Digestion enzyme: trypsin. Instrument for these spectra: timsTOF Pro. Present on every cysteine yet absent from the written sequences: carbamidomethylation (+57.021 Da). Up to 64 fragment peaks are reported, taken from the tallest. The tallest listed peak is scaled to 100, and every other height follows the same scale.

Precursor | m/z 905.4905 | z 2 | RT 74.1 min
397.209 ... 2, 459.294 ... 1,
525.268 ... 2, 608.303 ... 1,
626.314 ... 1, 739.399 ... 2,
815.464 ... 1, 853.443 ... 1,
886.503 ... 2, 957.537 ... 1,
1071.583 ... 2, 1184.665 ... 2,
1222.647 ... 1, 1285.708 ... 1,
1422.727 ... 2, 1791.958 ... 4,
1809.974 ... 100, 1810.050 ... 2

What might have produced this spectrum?
PGIEQTLNAANLEAAVAK
Est. probability: 99%
Not ruled out: none in contention

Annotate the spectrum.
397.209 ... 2 [b4], 459.294 ... 1 [y5],
525.268 ... 2 [b5], 608.303 ... 1 [b6-18],
626.314 ... 1 [b6], 739.399 ... 2 [b7],
815.464 ... 1 [y8], 853.443 ... 1 [b8],
886.503 ... 2 [y9], 957.537 ... 1 [y10],
1071.583 ... 2 [y11], 1184.665 ... 2 [y12],
1222.647 ... 1 [b12], 1285.708 ... 1 [y13],
1422.727 ... 2 [b14], 1791.958 ... 4 [n/a],
1809.974 ... 100 [prec], 1810.050 ... 2 [n/a]